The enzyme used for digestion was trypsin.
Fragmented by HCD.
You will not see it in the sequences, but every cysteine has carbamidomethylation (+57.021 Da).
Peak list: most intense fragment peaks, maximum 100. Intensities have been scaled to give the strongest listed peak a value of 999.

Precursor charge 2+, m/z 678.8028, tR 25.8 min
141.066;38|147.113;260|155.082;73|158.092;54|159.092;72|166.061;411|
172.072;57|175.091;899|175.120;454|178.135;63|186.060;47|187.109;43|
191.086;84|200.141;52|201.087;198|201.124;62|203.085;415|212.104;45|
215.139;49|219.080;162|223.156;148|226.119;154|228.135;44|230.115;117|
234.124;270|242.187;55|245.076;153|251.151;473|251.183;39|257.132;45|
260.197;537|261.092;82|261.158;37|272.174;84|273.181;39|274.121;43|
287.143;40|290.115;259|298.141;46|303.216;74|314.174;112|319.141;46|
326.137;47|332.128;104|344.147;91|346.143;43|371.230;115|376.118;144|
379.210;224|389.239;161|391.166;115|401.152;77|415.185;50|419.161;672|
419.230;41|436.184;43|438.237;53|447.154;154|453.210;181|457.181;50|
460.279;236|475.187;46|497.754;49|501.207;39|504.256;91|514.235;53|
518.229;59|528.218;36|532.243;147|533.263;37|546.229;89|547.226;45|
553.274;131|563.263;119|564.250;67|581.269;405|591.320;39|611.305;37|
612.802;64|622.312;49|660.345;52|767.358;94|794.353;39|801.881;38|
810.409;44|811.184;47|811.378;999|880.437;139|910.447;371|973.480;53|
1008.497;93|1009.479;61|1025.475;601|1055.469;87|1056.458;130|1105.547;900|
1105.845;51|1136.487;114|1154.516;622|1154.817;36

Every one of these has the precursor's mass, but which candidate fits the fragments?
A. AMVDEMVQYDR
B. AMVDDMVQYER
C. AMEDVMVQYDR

Answer: C

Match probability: 99%
Peak labels: 158.092 -> y_1-NH3, 175.091 -> a_2, 175.120 -> y_1, 203.085 -> b_2, 326.137 -> int(EDV-H2O), 332.128 -> b_3, 344.147 -> int(EDV), 346.143 -> int(DVM), 376.118 -> int(MED), 419.161 -> a_4, 436.184 -> y_3-NH3, 447.154 -> b_4, 453.210 -> y_3, 475.187 -> int(MEDV), 518.229 -> a_5, 528.218 -> b_5-H2O, 546.229 -> b_5, 563.263 -> y_4-H2O, 581.269 -> y_4, 794.353 -> y_6-NH3, 811.378 -> y_6, 910.447 -> y_7, 1025.475 -> y_8, 1154.516 -> y_9